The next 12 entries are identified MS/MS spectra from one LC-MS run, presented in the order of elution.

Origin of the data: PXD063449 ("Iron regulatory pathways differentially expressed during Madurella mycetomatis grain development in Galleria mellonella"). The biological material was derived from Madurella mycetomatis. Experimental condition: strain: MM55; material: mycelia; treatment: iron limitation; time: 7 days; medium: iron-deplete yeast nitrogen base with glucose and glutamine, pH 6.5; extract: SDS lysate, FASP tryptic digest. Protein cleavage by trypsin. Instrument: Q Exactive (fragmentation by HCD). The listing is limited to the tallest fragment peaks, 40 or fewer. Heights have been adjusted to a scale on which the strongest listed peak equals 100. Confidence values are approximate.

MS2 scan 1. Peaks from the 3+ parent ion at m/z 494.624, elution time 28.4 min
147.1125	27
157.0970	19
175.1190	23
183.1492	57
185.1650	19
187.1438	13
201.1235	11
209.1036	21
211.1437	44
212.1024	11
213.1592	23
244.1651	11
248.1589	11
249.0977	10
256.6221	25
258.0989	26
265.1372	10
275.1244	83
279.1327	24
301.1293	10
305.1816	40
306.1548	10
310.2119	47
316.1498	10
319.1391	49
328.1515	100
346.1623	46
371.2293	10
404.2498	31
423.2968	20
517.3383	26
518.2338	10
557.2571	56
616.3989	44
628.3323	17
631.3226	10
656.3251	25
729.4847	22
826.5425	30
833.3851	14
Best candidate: HHAPNVPIVLVGTK
How sure: 99%
Not ruled out: none
Calculated monoisotopic mass: 1480.8514 Da
From protein: Ras-related C3 botulinum toxin substrate 1 (MMYC01_202059, A0A175WB80)
Protein's organism: Madurella mycetomatis
Measured neutral mass: 1480.850 Da
Peak assignments:
147.1125	27	y1
157.0970	19	int. VG
175.1190	23	unknown
183.1492	57	int. PI-CO
185.1650	19	int. IV-CO
187.1438	13	unknown
201.1235	11	unknown
209.1036	21	int. HA
211.1437	44	int. PI
212.1024	11	int. PN
213.1592	23	int. IV
244.1651	11	unknown
248.1589	11	y2
249.0977	10	unknown
256.6221	25	unknown
258.0989	26	unknown
265.1372	10	unknown
275.1244	83	b2
279.1327	24	b5++
301.1293	10	unknown
305.1816	40	y3
306.1548	10	int. HAP
310.2119	47	int. VPI
316.1498	10	unknown
319.1391	49	unknown
328.1515	100	b3-H2O
346.1623	46	b3
371.2293	10	int. LVGT
404.2498	31	y4
423.2968	20	int. PIVL
517.3383	26	y5
518.2338	10	unknown
557.2571	56	b5
616.3989	44	y6
628.3323	17	a6
631.3226	10	unknown
656.3251	25	b6
729.4847	22	y7
826.5425	30	y8
833.3851	14	unknown

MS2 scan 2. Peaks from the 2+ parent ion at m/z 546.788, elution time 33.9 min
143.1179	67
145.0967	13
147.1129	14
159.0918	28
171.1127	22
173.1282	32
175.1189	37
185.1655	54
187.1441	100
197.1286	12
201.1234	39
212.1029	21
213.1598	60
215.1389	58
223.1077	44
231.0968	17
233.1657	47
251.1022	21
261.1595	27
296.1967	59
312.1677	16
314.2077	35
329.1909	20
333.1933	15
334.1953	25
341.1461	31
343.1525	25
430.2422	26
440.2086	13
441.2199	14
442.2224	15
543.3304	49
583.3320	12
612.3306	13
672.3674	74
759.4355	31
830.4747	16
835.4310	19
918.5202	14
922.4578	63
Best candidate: GLSYEITGPR
How sure: 99%
Not ruled out: none
Calculated monoisotopic mass: 1091.5611 Da
From protein: NADPH--cytochrome P450 reductase (cprA, A0A175W4I6)
Protein's organism: Madurella mycetomatis
Measured neutral mass: 1091.561 Da
Peak assignments:
143.1179	67	a2
145.0967	13	unknown
147.1129	14	unknown
159.0918	28	unknown
171.1127	22	b2
173.1282	32	unknown
175.1189	37	y1
185.1655	54	unknown
187.1441	100	unknown
197.1286	12	unknown
201.1234	39	unknown
212.1029	21	unknown
213.1598	60	unknown
215.1389	58	unknown
223.1077	44	unknown
231.0968	17	unknown
233.1657	47	unknown
251.1022	21	unknown
261.1595	27	unknown
296.1967	59	unknown
312.1677	16	y3-NH3
314.2077	35	unknown
329.1909	20	y3
333.1933	15	unknown
334.1953	25	unknown
341.1461	31	unknown
343.1525	25	unknown
430.2422	26	y4
440.2086	13	unknown
441.2199	14	unknown
442.2224	15	unknown
543.3304	49	y5
583.3320	12	unknown
612.3306	13	unknown
672.3674	74	y6
759.4355	31	unknown
830.4747	16	unknown
835.4310	19	y7
918.5202	14	unknown
922.4578	63	y8

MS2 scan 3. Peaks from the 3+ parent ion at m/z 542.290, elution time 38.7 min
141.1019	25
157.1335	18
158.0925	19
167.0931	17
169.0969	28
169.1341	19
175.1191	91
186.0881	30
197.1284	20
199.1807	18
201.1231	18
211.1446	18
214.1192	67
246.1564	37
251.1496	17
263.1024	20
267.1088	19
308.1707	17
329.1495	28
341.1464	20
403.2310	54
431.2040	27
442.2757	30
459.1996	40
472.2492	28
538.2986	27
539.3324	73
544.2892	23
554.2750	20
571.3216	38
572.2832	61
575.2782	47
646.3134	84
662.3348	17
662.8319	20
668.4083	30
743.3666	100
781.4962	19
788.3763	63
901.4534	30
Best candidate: TYGHLPVIPAGDVER at M+1
How sure: 99%
Not ruled out: none
Calculated monoisotopic mass: 1622.8417 Da
From protein: Small ribosomal subunit protein uS9m (MMYC01_204765, A0A175W5G1)
Protein's organism: Madurella mycetomatis
Measured neutral mass: 1623.848 Da (M+1 peak)
Peak assignments:
141.1019	25	unknown
157.1335	18	unknown
158.0925	19	y1-NH3
167.0931	17	unknown
169.0969	28	unknown
169.1341	19	unknown
175.1191	91	y1
186.0881	30	unknown
197.1284	20	unknown
199.1807	18	unknown
201.1231	18	unknown
211.1446	18	unknown
214.1192	67	unknown
246.1564	37	unknown
251.1496	17	unknown
263.1024	20	unknown
267.1088	19	unknown
308.1707	17	int. GHL
329.1495	28	unknown
341.1464	20	int. PAGD
403.2310	54	y3
431.2040	27	a4
442.2757	30	unknown
459.1996	40	b4
472.2492	28	unknown
538.2986	27	unknown
539.3324	73	unknown
544.2892	23	a5
554.2750	20	b5-H2O
571.3216	38	unknown
572.2832	61	b5
575.2782	47	y5
646.3134	84	y6
662.3348	17	unknown
662.8319	20	unknown
668.4083	30	unknown
743.3666	100	y7
781.4962	19	unknown
788.3763	63	unknown
901.4534	30	unknown

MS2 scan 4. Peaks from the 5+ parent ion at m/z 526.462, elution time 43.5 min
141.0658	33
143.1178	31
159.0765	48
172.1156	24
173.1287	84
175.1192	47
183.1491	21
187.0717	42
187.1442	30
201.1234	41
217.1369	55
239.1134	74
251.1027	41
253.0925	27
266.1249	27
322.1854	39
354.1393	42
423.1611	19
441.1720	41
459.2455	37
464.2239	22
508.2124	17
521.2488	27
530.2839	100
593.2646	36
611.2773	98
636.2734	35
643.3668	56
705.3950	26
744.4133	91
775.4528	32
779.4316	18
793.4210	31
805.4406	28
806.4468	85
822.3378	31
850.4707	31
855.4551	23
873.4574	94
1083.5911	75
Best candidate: THDSIGLGEDGPTHQPIETLAHFR
How sure: 99%
Not ruled out: none
Calculated monoisotopic mass: 2627.2728 Da
From protein: Transketolase (MMYC01_200365, A0A175WHS9)
Protein's organism: Madurella mycetomatis
Measured neutral mass: 2627.274 Da
Peak assignments:
141.0658	33	unknown
143.1178	31	unknown
159.0765	48	int. GE-CO
172.1156	24	unknown
173.1287	84	int. SI-CO
175.1192	47	y1
183.1491	21	unknown
187.0717	42	int. GE
187.1442	30	unknown
201.1234	41	int. SI
217.1369	55	unknown
239.1134	74	b2
251.1027	41	unknown
253.0925	27	int. HD
266.1249	27	int. HQ
322.1854	39	y2
354.1393	42	b3
423.1611	19	b4-H2O
441.1720	41	b4
459.2455	37	y3
464.2239	22	int. PTHQ
508.2124	17	unknown
521.2488	27	unknown
530.2839	100	y4
593.2646	36	b6-H2O
611.2773	98	b6
636.2734	35	unknown
643.3668	56	y5
705.3950	26	unknown
744.4133	91	y6
775.4528	32	unknown
779.4316	18	unknown
793.4210	31	y14-H2O++
805.4406	28	unknown
806.4468	85	unknown
822.3378	31	unknown
850.4707	31	unknown
855.4551	23	unknown
873.4574	94	y7
1083.5911	75	y9

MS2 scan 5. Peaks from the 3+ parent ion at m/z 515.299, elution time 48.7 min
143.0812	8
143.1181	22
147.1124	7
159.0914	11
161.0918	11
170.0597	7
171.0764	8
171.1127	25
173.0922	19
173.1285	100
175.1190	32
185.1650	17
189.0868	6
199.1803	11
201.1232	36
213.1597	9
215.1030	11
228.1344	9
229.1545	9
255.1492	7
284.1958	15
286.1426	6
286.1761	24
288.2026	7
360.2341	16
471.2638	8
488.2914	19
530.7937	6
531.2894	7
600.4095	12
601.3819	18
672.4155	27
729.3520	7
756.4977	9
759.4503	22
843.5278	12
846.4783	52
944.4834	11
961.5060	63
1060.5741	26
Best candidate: SLIGLVDSSALQGKR
How sure: 99%
Not ruled out: none
Calculated monoisotopic mass: 1542.8730 Da
From protein: Hydroxymethylglutaryl-CoA synthase (MMYC01_206397, A0A175W068)
Protein's organism: Madurella mycetomatis
Measured neutral mass: 1542.875 Da
Peak assignments:
143.0812	8	unknown
143.1181	22	int. IG-CO
147.1124	7	unknown
159.0914	11	unknown
161.0918	11	unknown
170.0597	7	unknown
171.0764	8	unknown
171.1127	25	int. IG
173.0922	19	unknown
173.1285	100	a2
175.1190	32	y1
185.1650	17	int. LV-CO
189.0868	6	unknown
199.1803	11	unknown
201.1232	36	b2
213.1597	9	int. LV
215.1030	11	int. VD
228.1344	9	unknown
229.1545	9	unknown
255.1492	7	unknown
284.1958	15	int. LIG
286.1426	6	unknown
286.1761	24	unknown
288.2026	7	unknown
360.2341	16	y3
471.2638	8	y4-NH3
488.2914	19	y4
530.7937	6	y10++
531.2894	7	unknown
600.4095	12	unknown
601.3819	18	y5
672.4155	27	y6
729.3520	7	unknown
756.4977	9	unknown
759.4503	22	y7
843.5278	12	unknown
846.4783	52	y8
944.4834	11	y9-NH3
961.5060	63	y9
1060.5741	26	y10

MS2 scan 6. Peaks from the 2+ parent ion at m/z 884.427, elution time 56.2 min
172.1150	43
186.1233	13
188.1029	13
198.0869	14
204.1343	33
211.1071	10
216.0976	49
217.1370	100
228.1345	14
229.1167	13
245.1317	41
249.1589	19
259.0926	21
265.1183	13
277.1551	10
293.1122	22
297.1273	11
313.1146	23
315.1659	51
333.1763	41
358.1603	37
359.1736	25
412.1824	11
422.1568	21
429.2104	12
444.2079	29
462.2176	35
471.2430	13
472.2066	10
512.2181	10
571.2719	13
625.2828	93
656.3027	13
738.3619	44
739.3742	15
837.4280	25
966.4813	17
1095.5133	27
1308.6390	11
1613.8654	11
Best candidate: MLNTNVEEVIYEEGK
How sure: 99%
Not ruled out: none
Calculated monoisotopic mass: 1766.8397 Da
From protein: Rab GDP dissociation inhibitor (MMYC01_210451, A0A175VNN4)
Protein's organism: Madurella mycetomatis
Measured neutral mass: 1766.839 Da
Peak assignments:
172.1150	43	unknown
186.1233	13	y2-H2O
188.1029	13	int. NT-CO
198.0869	14	int. NT-H2O
204.1343	33	y2
211.1071	10	int. VE-H2O
216.0976	49	int. NT
217.1370	100	a2
228.1345	14	int. LN
229.1167	13	int. VE
245.1317	41	b2
249.1589	19	int. IY-CO
259.0926	21	int. EE
265.1183	13	int. YE-CO
277.1551	10	int. IY
293.1122	22	int. YE
297.1273	11	unknown
313.1146	23	unknown
315.1659	51	y3-H2O
333.1763	41	y3
358.1603	37	int. VEE
359.1736	25	b3
412.1824	11	unknown
422.1568	21	int. YEE
429.2104	12	int. NTNV
444.2079	29	y4-H2O
462.2176	35	y4
471.2430	13	int. EEVI
472.2066	10	int. NVEE
512.2181	10	unknown
571.2719	13	unknown
625.2828	93	y5
656.3027	13	b6-NH3
738.3619	44	y6
739.3742	15	unknown
837.4280	25	y7
966.4813	17	y8
1095.5133	27	y9
1308.6390	11	y11
1613.8654	11	unknown

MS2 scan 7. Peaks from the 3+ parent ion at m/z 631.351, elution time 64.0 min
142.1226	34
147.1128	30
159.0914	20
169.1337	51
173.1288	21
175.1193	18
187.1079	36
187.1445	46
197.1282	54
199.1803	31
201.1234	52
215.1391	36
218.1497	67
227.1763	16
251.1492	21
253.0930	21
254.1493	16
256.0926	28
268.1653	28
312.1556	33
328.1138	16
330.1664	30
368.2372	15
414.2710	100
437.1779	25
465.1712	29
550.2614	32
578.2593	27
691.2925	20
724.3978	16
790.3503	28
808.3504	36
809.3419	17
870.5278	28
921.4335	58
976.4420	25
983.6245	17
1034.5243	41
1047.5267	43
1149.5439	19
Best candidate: LTDIPDDHLTELLPVAK at M+2
How sure: 90%
Not ruled out: none
Calculated monoisotopic mass: 1889.0146 Da
From protein: Hit family protein 1 (MMYC01_201344, A0A175WFW2)
Protein's organism: Madurella mycetomatis
Measured neutral mass: 1891.031 Da (M+2 peak)
Peak assignments:
142.1226	34	unknown
147.1128	30	y1
159.0914	20	unknown
169.1337	51	unknown
173.1288	21	unknown
175.1193	18	unknown
187.1079	36	unknown
187.1445	46	a2
197.1282	54	b2-H2O
199.1803	31	unknown
201.1234	52	y2-NH3
215.1391	36	b2
218.1497	67	y2
227.1763	16	unknown
251.1492	21	unknown
253.0930	21	unknown
254.1493	16	unknown
256.0926	28	unknown
268.1653	28	int. PVA
312.1556	33	b3-H2O
328.1138	16	int. PDD
330.1664	30	b3
368.2372	15	unknown
414.2710	100	y4
437.1779	25	unknown
465.1712	29	int. PDDH
550.2614	32	unknown
578.2593	27	int. PDDHL
691.2925	20	unknown
724.3978	16	y13++
790.3503	28	unknown
808.3504	36	unknown
809.3419	17	unknown
870.5278	28	y8
921.4335	58	unknown
976.4420	25	unknown
983.6245	17	unknown
1034.5243	41	unknown
1047.5267	43	unknown
1149.5439	19	unknown

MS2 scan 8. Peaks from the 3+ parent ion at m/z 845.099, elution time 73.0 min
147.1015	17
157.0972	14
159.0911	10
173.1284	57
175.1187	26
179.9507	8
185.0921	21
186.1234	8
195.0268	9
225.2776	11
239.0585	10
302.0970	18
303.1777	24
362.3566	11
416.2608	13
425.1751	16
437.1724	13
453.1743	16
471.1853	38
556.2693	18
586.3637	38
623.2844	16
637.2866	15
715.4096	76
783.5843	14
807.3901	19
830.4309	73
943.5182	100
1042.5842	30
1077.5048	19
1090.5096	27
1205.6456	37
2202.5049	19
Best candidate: SIPSGGGDIGKETEYVIDEGLLAGR
How sure: 90%
Not ruled out: none
Calculated monoisotopic mass: 2532.2708 Da
From protein: Dipeptidyl peptidase 3 (MMYC01_200526, A0A175WH54)
Protein's organism: Madurella mycetomatis
Measured neutral mass: 2532.275 Da
Peak assignments:
147.1015	17	unknown
157.0972	14	int. PS-CO
159.0911	10	unknown
173.1284	57	a2
175.1187	26	y1
179.9507	8	unknown
185.0921	21	int. PS
186.1234	8	int. GK
195.0268	9	unknown
225.2776	11	unknown
239.0585	10	unknown
302.0970	18	int. DEG
303.1777	24	y3
362.3566	11	unknown
416.2608	13	y4
425.1751	16	unknown
437.1724	13	unknown
453.1743	16	unknown
471.1853	38	int. PSGGGD
556.2693	18	b7
586.3637	38	y6
623.2844	16	unknown
637.2866	15	unknown
715.4096	76	y7
783.5843	14	unknown
807.3901	19	unknown
830.4309	73	y8
943.5182	100	y9
1042.5842	30	y10
1077.5048	19	unknown
1090.5096	27	unknown
1205.6456	37	y11
2202.5049	19	unknown

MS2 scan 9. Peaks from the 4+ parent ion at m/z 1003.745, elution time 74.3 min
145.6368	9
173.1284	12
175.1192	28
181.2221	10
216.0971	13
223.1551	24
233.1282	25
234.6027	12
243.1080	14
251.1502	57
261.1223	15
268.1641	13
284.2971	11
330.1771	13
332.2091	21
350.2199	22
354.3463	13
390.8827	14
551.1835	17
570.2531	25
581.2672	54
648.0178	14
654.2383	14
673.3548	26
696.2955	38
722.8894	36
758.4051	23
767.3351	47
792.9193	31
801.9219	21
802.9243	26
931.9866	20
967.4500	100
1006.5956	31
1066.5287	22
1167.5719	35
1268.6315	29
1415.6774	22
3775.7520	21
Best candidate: HLVTDTILLSHDVASPYYPTNQEFTTVSIADAYGDR at M+2
How sure: 90%
Not ruled out: none
Calculated monoisotopic mass: 4008.9381 Da
From protein: Dolichyl-phosphate-mannose--protein mannosyltransferase (MMYC01_202351, A0A175WEC3)
Protein's organism: Madurella mycetomatis
Measured neutral mass: 4010.951 Da (M+2 peak)
Peak assignments:
145.6368	9	unknown
173.1284	12	unknown
175.1192	28	y1
181.2221	10	unknown
216.0971	13	int. TN
223.1551	24	a2
233.1282	25	int. PY-CO
234.6027	12	unknown
243.1080	14	int. NQ
251.1502	57	b2
261.1223	15	int. PY
268.1641	13	unknown
284.2971	11	unknown
330.1771	13	unknown
332.2091	21	b3-H2O
350.2199	22	b3
354.3463	13	unknown
390.8827	14	unknown
551.1835	17	unknown
570.2531	25	int. PTNQE
581.2672	54	y5
648.0178	14	unknown
654.2383	14	unknown
673.3548	26	b12++
696.2955	38	y6
722.8894	36	b13++
758.4051	23	b14++
767.3351	47	y7
792.9193	31	b15-H2O++
801.9219	21	b15++
802.9243	26	unknown
931.9866	20	b17++
967.4500	100	y9
1006.5956	31	b9
1066.5287	22	y10
1167.5719	35	y11
1268.6315	29	y12
1415.6774	22	y13
3775.7520	21	unknown

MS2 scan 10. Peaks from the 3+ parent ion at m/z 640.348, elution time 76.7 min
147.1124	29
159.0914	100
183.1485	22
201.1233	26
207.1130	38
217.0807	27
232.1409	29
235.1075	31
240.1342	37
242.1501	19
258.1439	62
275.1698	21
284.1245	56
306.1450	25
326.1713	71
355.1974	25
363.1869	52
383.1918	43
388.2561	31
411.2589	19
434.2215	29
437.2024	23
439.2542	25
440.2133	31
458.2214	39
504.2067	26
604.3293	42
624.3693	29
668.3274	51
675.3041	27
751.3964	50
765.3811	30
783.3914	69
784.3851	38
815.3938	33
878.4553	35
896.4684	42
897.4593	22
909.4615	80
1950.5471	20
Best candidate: EKAEPLDLISAFSELQK at M+1
How sure: 99%
Not ruled out: none
Calculated monoisotopic mass: 1917.0095 Da
From protein: Protein DJ-1 (MMYC01_208956, A0A175VSX9)
Protein's organism: Madurella mycetomatis
Measured neutral mass: 1918.022 Da (M+1 peak)
Peak assignments:
147.1124	29	y1
159.0914	100	unknown
183.1485	22	unknown
201.1233	26	int. IS
207.1130	38	int. FS-CO
217.0807	27	int. SE
232.1409	29	unknown
235.1075	31	int. FS
240.1342	37	b2-H2O
242.1501	19	int. LQ
258.1439	62	b2
275.1698	21	y2
284.1245	56	unknown
306.1450	25	int. SAF
326.1713	71	b6-NH3++
355.1974	25	unknown
363.1869	52	unknown
383.1918	43	b7-H2O++
388.2561	31	y3
411.2589	19	unknown
434.2215	29	unknown
437.2024	23	unknown
439.2542	25	int. PLDL
440.2133	31	b4-H2O
458.2214	39	b4
504.2067	26	unknown
604.3293	42	y5
624.3693	29	unknown
668.3274	51	unknown
675.3041	27	unknown
751.3964	50	y6
765.3811	30	b7-H2O
783.3914	69	b7
784.3851	38	unknown
815.3938	33	unknown
878.4553	35	b8-H2O
896.4684	42	b8
897.4593	22	unknown
909.4615	80	y8
1950.5471	20	unknown

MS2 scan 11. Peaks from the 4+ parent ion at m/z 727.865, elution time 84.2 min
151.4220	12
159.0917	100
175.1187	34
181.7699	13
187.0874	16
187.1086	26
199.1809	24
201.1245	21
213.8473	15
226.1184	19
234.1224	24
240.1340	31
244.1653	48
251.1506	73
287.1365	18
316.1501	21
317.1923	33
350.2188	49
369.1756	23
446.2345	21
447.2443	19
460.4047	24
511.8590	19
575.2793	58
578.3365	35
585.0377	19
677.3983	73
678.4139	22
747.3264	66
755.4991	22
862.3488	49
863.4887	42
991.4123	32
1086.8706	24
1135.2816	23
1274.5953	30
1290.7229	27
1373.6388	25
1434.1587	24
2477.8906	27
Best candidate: LHVLDVWVDEAEKVGLLEDGDEEAAR at M+1
How sure: 99%
Not ruled out: none
Calculated monoisotopic mass: 2906.4298 Da
From protein: Ribosomal RNA-processing protein 1 (MMYC01_200902, A0A175WGM3)
Protein's organism: Madurella mycetomatis
Measured neutral mass: 2907.431 Da (M+1 peak)
Peak assignments:
151.4220	12	unknown
159.0917	100	immonium W
175.1187	34	y1
181.7699	13	unknown
187.0874	16	unknown
187.1086	26	unknown
199.1809	24	unknown
201.1245	21	unknown
213.8473	15	unknown
226.1184	19	unknown
234.1224	24	unknown
240.1340	31	unknown
244.1653	48	unknown
251.1506	73	b2
287.1365	18	unknown
316.1501	21	unknown
317.1923	33	y3
350.2188	49	b3
369.1756	23	unknown
446.2345	21	y4
447.2443	19	unknown
460.4047	24	unknown
511.8590	19	unknown
575.2793	58	y5
578.3365	35	b5
585.0377	19	unknown
677.3983	73	b6
678.4139	22	unknown
747.3264	66	y7
755.4991	22	unknown
862.3488	49	y8
863.4887	42	b7
991.4123	32	y9
1086.8706	24	unknown
1135.2816	23	unknown
1274.5953	30	y12
1290.7229	27	unknown
1373.6388	25	y13
1434.1587	24	unknown
2477.8906	27	unknown

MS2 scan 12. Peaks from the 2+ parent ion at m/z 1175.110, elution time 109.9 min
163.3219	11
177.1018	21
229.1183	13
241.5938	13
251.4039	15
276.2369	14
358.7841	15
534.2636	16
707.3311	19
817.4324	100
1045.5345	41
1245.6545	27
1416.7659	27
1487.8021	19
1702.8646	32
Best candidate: GFTDLLTDAGLTVLN(deam)NWLQTR
How sure: 85%
Not ruled out: none
Calculated monoisotopic mass: 2348.2012 Da
From protein: Elongation factor 1-beta (MMYC01_202552, A0A175W804)
Protein's organism: Madurella mycetomatis
Measured neutral mass: 2348.205 Da
Peak assignments:
163.3219	11	unknown
177.1018	21	a2
229.1183	13	int. DL
241.5938	13	unknown
251.4039	15	unknown
276.2369	14	unknown
358.7841	15	unknown
534.2636	16	b5
707.3311	19	unknown
817.4324	100	y6
1045.5345	41	y8
1245.6545	27	y10
1416.7659	27	unknown
1487.8021	19	unknown
1702.8646	32	y15